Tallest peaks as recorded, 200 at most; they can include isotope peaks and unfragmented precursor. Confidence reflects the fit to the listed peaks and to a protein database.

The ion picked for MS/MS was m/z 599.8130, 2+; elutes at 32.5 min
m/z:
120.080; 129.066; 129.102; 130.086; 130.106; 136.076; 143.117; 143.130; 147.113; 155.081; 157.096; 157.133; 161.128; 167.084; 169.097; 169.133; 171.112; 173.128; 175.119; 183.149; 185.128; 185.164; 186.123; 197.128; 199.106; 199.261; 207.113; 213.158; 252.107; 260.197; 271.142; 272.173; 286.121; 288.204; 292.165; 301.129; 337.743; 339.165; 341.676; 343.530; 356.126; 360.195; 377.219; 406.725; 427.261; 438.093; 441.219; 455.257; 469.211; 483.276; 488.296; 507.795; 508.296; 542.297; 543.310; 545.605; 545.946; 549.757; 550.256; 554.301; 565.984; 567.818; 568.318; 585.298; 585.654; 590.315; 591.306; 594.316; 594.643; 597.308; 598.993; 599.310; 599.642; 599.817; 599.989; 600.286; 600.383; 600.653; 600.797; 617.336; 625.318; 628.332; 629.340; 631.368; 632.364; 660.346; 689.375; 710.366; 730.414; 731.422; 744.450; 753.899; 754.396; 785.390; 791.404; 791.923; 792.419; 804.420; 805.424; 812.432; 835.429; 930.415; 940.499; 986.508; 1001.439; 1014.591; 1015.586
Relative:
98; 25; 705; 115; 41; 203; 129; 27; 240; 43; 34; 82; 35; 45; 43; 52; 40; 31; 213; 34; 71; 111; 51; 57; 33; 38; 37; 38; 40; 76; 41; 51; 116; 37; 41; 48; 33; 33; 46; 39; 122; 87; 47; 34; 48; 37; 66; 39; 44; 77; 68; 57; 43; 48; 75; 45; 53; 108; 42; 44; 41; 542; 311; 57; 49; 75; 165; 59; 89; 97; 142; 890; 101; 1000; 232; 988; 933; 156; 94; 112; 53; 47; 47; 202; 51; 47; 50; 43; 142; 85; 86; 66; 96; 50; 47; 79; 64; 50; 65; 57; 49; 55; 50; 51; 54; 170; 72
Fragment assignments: 175.119 = y1, 360.195 = y3, 488.296 = y4, 617.336 = y5, 730.414 = y6, 356.126 = b3, 469.211 = b4, 441.219 = a4, 567.818 = prec-CH4SO++, 591.306 = prec-NH3++, 599.817 = prec++, 568.318 = prec-CH4SO++ M+1, 731.422 = y6 M+1
Putative peptide: (-17.03)-QPM(+15.99)ILEKGQR (prob. 90%)
PTMs: cyclisation to pyroglutamate on the N-terminus and oxidation on M3
Elemental formula: C51H87N15O16S
Precursor error: -5.1 ppm
Matched intensity: 24%
Cleavages seen: 6 of 9
Protein match: Elongation factor Tu, mitochondrial (TUFM, P49411)
Protein's organism: Homo sapiens
Residues whose order the peaks leave open: Q1-M3, G8-Q9

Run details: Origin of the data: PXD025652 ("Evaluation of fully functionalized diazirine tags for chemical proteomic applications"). The biological source of the sample is Homo sapiens. Photo-affinity labeling with fully functionalized diazirine tags was used to compare the proteins captured by different tags and probes in human cells. Labeled proteins were enriched on streptavidin and quantified by TMT 10-plex proteomics. The sample was digested using trypsin. The spectra come from Orbitrap Fusion Lumos, and fragmentation was by HCD.